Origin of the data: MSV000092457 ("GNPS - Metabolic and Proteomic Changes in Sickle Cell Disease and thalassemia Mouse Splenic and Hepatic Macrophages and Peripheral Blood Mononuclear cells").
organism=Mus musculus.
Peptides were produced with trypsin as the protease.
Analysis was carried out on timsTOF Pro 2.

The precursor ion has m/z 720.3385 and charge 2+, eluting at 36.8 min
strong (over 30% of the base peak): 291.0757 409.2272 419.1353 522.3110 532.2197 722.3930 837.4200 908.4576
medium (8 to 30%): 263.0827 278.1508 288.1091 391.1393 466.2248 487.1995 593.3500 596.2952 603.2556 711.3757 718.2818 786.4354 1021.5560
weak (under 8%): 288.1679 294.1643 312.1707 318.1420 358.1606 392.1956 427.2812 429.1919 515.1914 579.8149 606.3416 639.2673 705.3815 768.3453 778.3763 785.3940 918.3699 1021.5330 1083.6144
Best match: C[+39.9949]FQLADEALPHR
Confidence in the match: likely, 75%
Alternatives: anything else [unlikely, 25%]
Assignments: 312.1707 y2 | 409.2272 y3 | 522.3110 y4 | 593.3500 y5 | 722.3930 y6 | 837.4200 y7 | 908.4576 y8 | 1021.5330 y9 | 291.0757 b2 | 419.1353 b3 | 532.2197 b4 | 603.2556 b5 | 718.2818 b6 | 918.3699 b8 | 294.1643 y2-H2O | 392.1956 y3-NH3 | 515.1914 b4-NH3 | 263.0827 a2 | 391.1393 a3 | 429.1919 int LADE